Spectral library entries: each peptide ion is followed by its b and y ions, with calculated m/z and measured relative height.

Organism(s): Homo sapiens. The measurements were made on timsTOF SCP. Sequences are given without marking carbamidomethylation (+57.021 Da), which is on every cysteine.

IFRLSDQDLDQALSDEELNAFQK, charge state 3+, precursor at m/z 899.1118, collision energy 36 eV
275.171;405 y2
366.706;398 b6 2+
417.261;560 b3
422.240;614 y3
425.227;580 y7 2+
488.248;533 b8 2+
489.748;756 y8 2+
493.277;412 y4
530.345;655 b4
544.790;999 b9 2+
590.778;560 y10 2+
602.304;661 b10 2+
607.320;500 y5
617.377;223 b5
647.320;371 y11 2+
666.333;520 b11 2+
682.838;67 y12 2+
701.852;972 b12 2+
720.404;641 y6
732.404;648 b6
746.868;351 y13 2+
758.394;331 b13 2+
801.910;547 b14 2+
804.381;412 y14 2+
849.446;567 y7
859.423;837 b15 2+
860.462;283 b7
923.945;398 b16 2+
975.489;486 b8
978.489;364 y8
988.466;149 b17 2+
1045.008;297 b18 2+
1083.495;81 y19 2+
1088.573;182 b9
1093.516;236 y9
1102.029;263 b19 2+
1137.548;155 b20 2+
1180.548;607 y10
1203.600;452 b10
1293.632;270 y11
1364.669;189 y12
1402.696;61 b12

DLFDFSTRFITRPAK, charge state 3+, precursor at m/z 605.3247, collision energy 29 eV
229.118;262 b2
376.187;514 b3
416.756;689 y7 2+
545.330;504 y9 2+
588.846;630 y10 2+
662.380;834 y11 2+
685.436;524 y6
719.894;999 y12 2+
793.428;795 y13 2+
834.431;301 b14 2+

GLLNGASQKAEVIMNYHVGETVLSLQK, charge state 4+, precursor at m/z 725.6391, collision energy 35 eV
275.171;651 y2
284.197;473 b3
344.224;892 y6 2+
388.255;571 y3
398.240;437 b4
455.261;473 b5
475.287;794 y4
526.298;357 b6
537.314;508 y10 2+
588.372;446 y5
605.843;794 y11 2+
613.330;562 b7
687.375;464 y12 2+
687.440;776 y6
741.389;473 b8
744.396;820 y13 2+
788.488;80 y7
809.917;999 y14 2+
866.459;366 y15 2+
869.484;392 b9
915.993;312 y16 2+
917.530;508 y8
974.552;223 y9
1016.033;544 y18 2+
1056.531;455 b20 2+
1069.564;223 b11
1080.080;401 y19 2+
1256.647;196 b24 2+
1487.785;214 y13

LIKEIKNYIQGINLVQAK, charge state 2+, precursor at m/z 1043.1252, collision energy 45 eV
346.208;548 y3
445.277;292 y4
484.313;755 b4
597.397;110 b5
672.404;999 y6
725.492;901 b6
839.535;695 b7
842.509;487 y8
970.568;536 y9
1083.652;122 y10
1413.846;292 b12